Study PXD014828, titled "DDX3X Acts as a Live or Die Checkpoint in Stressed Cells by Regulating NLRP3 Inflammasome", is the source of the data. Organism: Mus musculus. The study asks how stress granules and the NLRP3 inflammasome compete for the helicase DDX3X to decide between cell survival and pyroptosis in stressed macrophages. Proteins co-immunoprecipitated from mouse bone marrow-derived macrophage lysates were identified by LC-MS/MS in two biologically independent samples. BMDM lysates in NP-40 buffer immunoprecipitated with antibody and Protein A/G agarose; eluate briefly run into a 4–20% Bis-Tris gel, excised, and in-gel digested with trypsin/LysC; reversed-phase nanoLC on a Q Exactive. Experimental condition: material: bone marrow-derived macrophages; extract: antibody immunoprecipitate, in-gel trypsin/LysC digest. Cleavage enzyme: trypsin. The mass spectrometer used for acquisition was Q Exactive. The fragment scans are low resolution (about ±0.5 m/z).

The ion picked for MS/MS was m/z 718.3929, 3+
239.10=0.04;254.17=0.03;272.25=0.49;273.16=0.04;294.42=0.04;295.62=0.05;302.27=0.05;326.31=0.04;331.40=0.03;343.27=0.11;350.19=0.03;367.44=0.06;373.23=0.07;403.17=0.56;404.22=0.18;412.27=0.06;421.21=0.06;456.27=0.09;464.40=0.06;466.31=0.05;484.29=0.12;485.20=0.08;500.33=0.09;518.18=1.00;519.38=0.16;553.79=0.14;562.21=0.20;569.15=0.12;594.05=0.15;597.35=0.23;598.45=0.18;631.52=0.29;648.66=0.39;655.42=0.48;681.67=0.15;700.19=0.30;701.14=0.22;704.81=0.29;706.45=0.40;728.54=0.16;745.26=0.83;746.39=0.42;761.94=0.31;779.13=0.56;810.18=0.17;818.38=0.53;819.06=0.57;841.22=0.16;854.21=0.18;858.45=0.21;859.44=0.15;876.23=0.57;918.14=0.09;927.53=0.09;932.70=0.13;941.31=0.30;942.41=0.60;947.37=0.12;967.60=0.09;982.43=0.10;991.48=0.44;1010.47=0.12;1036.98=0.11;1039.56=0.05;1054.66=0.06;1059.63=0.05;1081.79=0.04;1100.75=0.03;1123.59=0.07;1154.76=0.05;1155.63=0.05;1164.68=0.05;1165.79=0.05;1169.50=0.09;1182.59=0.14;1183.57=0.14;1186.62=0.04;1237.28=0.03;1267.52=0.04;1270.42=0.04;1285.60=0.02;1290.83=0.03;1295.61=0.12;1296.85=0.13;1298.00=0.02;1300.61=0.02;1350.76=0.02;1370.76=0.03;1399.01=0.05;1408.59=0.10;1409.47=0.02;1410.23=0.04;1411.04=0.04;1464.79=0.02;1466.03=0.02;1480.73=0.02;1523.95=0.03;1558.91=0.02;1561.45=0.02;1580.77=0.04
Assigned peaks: 272.25 y2 | 403.17 y3 | 518.18 y4 | 631.52 y5 | 745.26 y6 | 373.23 y6(2+) | 858.45 y7 | 1186.62 y10 | 594.05 y10(2+) | 779.13 y13(2+) | 942.41 y16(2+) | 991.48 y17(2+) | 597.35 b6 | 854.21 b8 | 967.60 b9 | 1054.66 b10 | 1182.59 b11 | 1295.61 b12 | 648.66 b12(2+) | 1408.59 b13 | 704.81 b13(2+) | 761.94 b14(2+) | 818.38 b15(2+) | 876.23 b16(2+) | 941.31 b17(2+) | 254.17 y2-18 | 500.33 y4-18 | 466.31 b5-18 | 1164.68 b11-18 | 932.70 b17-18(2+) | 456.27 a5 | 484.29 b5 or b9(2+) | 404.22 y3 13C | 746.39 y6 13C | 1165.79 b11-18 13C | 1409.47 b13 13C
Leading candidate: ATPTLLEQLSQLLNIDMPR
ID confidence: almost certain
Elemental formula: C94H161N25O30S; Error: +0.3 ppm; Cleavages seen: 13 of 18; Protein: Isoform 5 of Formin-1 (Fmn1, Q05860-5); Protein's organism: Mus musculus; Precursor neutral mass: 2152.157 Da; Order not fixed by the main ion series: A1-T2, T4-L6, E7-Q8, P18-R19